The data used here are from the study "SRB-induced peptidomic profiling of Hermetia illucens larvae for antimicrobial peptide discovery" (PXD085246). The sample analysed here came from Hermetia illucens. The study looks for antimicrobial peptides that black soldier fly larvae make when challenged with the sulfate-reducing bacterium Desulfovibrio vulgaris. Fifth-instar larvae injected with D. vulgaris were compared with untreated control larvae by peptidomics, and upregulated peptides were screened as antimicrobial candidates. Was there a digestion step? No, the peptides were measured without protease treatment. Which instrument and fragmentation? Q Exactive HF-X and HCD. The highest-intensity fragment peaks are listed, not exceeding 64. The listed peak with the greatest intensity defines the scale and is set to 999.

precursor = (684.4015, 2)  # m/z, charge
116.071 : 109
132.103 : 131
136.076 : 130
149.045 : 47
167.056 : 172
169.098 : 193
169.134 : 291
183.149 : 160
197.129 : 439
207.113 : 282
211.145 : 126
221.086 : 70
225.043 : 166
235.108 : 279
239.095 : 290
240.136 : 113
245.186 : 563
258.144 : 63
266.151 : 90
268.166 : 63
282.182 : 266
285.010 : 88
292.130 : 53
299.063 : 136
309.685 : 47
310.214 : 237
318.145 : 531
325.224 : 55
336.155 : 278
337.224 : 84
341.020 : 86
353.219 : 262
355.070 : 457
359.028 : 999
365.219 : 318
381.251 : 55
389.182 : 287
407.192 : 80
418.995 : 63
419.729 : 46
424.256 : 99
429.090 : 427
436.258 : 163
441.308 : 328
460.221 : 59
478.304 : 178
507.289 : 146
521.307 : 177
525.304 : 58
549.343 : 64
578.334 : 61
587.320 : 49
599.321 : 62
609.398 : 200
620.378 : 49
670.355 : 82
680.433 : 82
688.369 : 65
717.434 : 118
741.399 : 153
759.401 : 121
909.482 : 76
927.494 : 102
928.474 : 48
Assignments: 132.103 -> y1 +L, 245.186 -> y2 +L, 441.308 -> y4 +PV, 609.398 -> y6 +PA, 680.433 -> y7 +A, 235.108 -> b2 +AY, 336.155 -> b3 +T, 407.192 -> b4 +A, 688.369 -> b7 +PIA, 759.401 -> b8 +A, 927.494 -> b10 +PA, 318.145 -> b3-H2O, 389.182 -> b4-H2O, 599.321 -> b6-H2O, 670.355 -> b7-H2O, 741.399 -> b8-H2O, 909.482 -> b10-H2O, 207.113 -> a2, 240.136 -> internal-AAP, 266.151 -> internal-PAP, 268.166 -> internal-APV, 282.182 -> internal-API, 310.214 -> internal-PVL, 353.219 -> internal-APIA, 365.219 -> internal-PAPV, 381.251 -> internal-APVL, 478.304 -> internal-PAPVL, 521.307 -> internal-PIAAPA, 136.076 -> imm(Y)
Ranked matches:
1. AYTAPIAAPAPVLL | 0.99
Chemical formula: C66H106N14O17; Theoretical neutral mass: 1366.7860 Da; Bonds covered: 8 of 13; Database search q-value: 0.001